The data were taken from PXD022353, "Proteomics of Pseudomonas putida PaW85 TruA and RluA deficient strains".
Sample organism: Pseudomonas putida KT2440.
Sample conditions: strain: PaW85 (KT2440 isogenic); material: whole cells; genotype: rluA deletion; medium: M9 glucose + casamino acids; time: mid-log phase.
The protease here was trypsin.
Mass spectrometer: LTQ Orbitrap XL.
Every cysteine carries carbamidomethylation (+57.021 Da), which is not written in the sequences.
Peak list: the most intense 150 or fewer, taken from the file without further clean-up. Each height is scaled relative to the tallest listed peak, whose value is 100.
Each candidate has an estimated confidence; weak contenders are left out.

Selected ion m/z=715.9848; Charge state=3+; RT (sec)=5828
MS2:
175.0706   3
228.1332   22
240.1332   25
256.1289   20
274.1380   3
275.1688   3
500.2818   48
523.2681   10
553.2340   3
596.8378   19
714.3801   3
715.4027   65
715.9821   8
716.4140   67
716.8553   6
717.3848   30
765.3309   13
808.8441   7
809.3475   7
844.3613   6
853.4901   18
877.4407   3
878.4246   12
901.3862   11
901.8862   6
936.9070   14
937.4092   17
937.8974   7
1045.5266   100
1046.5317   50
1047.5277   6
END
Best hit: SSVANAHDADHYICSFSHK (confidence 90%)
Modifications: only the fixed ones
Chemical formula: C91H132N28O31S
Calculated monoisotopic mass: 2144.9334 Da
Matched intensity: 21%
Cleavages seen: 8 of 18
Residues whose order the peaks leave open: H7-H11, C14-K19
Fragment annotation:
| m/z | ion |
|---|---|
| 256.1289 | b3-18 |
| 937.4092 | y16(2+) M+1 |
| 936.9070 | y16(2+) |
| 765.3309 | y6 |
| 878.4246 | y7 |
| 901.3862 | y15(2+) |
| 715.9821 | parent(3+) |
| 809.3475 | y13(2+) M+1 |
| 808.8441 | y13(2+) |
| 901.8862 | y15(2+) M+1 |
| 844.3613 | y14(2+) |
| 553.2340 | b11(2+) |
| 274.1380 | b3 |
| 175.0706 | b2 |
Further peaks fit a co-eluting peptide: ASVQPAYVDPEVR (2+, m/z 715.87): y4 500.2818, y6 714.3801, y7 877.4407, y9 1045.5266